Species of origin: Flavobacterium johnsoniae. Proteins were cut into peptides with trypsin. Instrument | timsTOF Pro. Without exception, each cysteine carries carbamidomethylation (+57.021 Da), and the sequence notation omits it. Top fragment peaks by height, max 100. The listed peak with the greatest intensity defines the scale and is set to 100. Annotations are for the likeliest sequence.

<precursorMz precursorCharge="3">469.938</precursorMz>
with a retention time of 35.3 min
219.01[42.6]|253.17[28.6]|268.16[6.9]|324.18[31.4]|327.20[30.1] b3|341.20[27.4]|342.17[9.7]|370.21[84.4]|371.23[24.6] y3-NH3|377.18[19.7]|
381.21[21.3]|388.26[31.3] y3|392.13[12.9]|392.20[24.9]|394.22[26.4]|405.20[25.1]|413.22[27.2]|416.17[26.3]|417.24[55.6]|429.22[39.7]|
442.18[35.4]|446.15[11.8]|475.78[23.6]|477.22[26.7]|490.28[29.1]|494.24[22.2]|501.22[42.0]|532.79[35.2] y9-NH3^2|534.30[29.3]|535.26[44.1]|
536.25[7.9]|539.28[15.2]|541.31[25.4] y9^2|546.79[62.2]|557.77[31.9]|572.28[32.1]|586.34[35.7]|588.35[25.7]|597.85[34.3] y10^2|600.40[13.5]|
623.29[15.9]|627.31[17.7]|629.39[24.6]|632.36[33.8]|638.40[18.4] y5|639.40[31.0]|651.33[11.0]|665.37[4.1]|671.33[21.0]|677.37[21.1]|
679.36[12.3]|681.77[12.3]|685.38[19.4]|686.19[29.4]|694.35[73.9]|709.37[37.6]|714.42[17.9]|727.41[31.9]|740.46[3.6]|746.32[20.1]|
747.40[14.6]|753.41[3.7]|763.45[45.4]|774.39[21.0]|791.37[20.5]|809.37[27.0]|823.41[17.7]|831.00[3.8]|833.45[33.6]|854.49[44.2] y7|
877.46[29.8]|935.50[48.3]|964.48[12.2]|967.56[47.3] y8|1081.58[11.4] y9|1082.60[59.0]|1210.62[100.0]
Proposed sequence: NVINLDTHIQIK
Confidence in the match: probable, 90%
Modifications: none; Share of listed intensity explained: 14%; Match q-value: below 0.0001; Precursor neutral mass: 1406.792 Da; Order not shown by the fragments: N1-V2, D6-T7, H8-I9, Q10-K12